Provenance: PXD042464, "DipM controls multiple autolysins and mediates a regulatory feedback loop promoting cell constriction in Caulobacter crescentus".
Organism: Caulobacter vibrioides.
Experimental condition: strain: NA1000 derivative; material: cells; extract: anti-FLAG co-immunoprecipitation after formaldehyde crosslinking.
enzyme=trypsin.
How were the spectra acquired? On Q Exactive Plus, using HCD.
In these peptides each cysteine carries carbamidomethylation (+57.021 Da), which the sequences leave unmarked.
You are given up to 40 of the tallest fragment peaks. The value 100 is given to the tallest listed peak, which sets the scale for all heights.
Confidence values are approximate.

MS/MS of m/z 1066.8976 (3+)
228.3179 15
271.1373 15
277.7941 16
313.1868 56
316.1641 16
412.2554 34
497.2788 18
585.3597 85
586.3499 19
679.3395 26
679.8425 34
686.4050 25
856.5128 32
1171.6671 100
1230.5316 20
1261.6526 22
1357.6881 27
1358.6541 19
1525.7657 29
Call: AGALVITTAPVTAQGTDQM(+15.99)GQPFAGLTPDIIK
Confidence: toss-up, 60%
Peak assignments:
mz,ion
585.3597,y5
686.4050,y6
856.5128,y8
1171.6671,y11
313.1868,b4
412.2554,b5
316.1641,int. PFA